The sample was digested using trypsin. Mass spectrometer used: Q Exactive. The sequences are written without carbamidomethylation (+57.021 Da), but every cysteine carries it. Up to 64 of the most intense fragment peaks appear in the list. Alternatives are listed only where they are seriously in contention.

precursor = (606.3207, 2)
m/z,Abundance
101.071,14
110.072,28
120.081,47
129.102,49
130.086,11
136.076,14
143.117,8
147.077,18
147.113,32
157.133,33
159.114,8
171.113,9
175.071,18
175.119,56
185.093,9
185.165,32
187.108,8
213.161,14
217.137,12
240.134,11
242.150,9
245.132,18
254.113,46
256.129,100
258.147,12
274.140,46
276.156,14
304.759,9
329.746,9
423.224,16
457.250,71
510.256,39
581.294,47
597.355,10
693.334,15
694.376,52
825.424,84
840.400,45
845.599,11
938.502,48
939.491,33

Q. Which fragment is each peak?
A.
y1	147.11
y2	276.16
y3	423.22
y4	510.26
y5	581.29
y6	694.38
y7	825.42
y8	938.50
b2	175.07
b3	274.14
y1-H2O	129.10
y1-NH3	130.09
y2-H2O	258.15
b3-H2O	256.13
a2	147.08
int SV-CO	159.11
int VL-CO	185.17
int SV	187.11
int VL	213.16
int LM-CO	217.14
int LM	245.13
imm. F	120.08

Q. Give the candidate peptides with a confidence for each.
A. SSVLMLASFEK [secure]

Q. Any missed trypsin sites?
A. No missed cleavages.

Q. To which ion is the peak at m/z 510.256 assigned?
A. That's y4 at m/z 510.256, in other words the last 4 residues (SFEK), charge 1+.

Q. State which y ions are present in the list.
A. y1, y2, y3, y4, y5, y6, y7 and y8.